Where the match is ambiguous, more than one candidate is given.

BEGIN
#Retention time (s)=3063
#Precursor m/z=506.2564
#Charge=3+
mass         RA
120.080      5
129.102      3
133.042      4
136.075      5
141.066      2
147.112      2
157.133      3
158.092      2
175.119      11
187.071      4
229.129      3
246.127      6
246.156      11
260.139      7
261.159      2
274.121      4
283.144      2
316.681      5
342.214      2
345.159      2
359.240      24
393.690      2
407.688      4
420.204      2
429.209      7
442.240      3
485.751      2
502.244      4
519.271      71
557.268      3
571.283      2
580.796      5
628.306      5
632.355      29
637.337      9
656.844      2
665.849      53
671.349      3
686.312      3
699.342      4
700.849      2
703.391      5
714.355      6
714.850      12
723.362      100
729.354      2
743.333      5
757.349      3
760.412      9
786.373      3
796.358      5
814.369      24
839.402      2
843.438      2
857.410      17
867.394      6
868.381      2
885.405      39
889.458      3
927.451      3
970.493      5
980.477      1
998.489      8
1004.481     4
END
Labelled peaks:
imm(C(cam))	133.042
y1-NH3	158.092
y1	175.119
b2	187.071
y2-NH3	229.129
int LC(cam)-CO	246.127
y2	246.156
y4(2+)	260.139
int LC(cam)	274.121
y5(2+)	316.681
y3-NH3	342.214
int ALC(cam)	345.159
y3	359.240
b8(2+)	407.688
int N(deam)GLR	442.240
y4-NH3	502.244
y4	519.271
y10(2+)	580.796
b6	628.306
y5	632.355
y11(2+)	637.337
y12-H2O(2+)	656.844
y12(2+)	665.849
y6	703.391
y13-H2O(2+)	714.355
y13-NH3(2+)	714.850
y13(2+)	723.362
a7	729.354
b7	757.349
y7	760.412
a8	786.373
b8-H2O	796.358
b8	814.369
a9	857.410
b9-H2O	867.394
b9-NH3	868.381
b9	885.405
y8	889.458
a10	970.493
b10-H2O	980.477
b10	998.489
y9	1004.481
Peptide matches:
1) AN(deam)GLRDEGALC(cam)LAR, probability 99%
Molecular formula: C61H105N21O22S | Calculated mass: 1515.7464 Da | Precursor mass error: +0.7 ppm | Backbone bonds with an ion: 13 of 13 | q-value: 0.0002 | Source protein: Protein NLRC3 (KIW84_023345, A0A9D4YDX6) | Protein's organism: Pisum sativum | Neutral mass: 1515.747 Da | Order not shown by the fragments: none

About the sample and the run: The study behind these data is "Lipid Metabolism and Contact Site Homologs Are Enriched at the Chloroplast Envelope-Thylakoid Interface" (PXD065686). The biological source of the sample is Lathyrus oleraceus. Sample conditions: material: chloroplast membrane fraction; extract: sucrose gradient membrane fraction, in-gel tryptic digest. Digestion enzyme: trypsin. The instrument in this experiment was Orbitrap Eclipse.